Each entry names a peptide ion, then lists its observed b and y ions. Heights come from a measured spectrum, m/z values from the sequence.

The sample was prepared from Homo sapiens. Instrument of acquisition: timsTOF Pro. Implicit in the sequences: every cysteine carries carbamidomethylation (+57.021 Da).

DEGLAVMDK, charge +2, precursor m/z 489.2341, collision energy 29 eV
262.140	100	y2
302.098	39	b3
393.180	29	y3
486.219	28	b5
492.249	28	y4
563.286	26	y5
585.288	16	b6
676.370	26	y6
733.391	36	y7

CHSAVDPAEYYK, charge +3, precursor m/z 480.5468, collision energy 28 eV
298.097	81	b2
310.176	66	y2
385.129	38	b3
385.690	97	y6^2
443.203	51	y7^2
456.166	56	b4
473.239	89	y3
555.234	46	b5
602.282	56	y4
670.261	48	b6
673.319	54	y5
767.314	19	b7
770.372	100	y6
885.399	44	y7
967.394	48	b9

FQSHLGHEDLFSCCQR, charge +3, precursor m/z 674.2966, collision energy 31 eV
526.233	94	b9^2
582.775	100	b10^2
623.239	45	y4
676.280	35	y10^2
710.271	41	y5
807.390	53	b7
829.862	23	y13^2
857.339	21	y6
873.378	51	y14^2
1085.450	9	y8

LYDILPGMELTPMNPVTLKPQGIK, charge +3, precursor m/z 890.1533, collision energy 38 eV
392.182	56	b3
505.266	52	b4
542.330	15	y5
618.350	18	b5
670.425	12	y6
711.911	34	y13^2
715.403	22	b6
762.434	29	y14^2
884.556	15	y8
903.464	19	b8
977.529	38	y18^2
983.625	19	y9
1026.055	100	y19^2
1032.507	13	b9
1080.678	17	y10
1082.597	10	y20^2
1139.139	25	y21^2
1145.591	25	b10
1176.621	14	b21^2
1196.653	31	y22^2
1246.639	22	b11
1422.814	10	y13

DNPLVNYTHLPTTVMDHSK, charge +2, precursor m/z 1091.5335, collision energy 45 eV
371.204	61	y3
440.214	30	b4
617.271	70	y5
816.389	82	b7
817.387	100	y7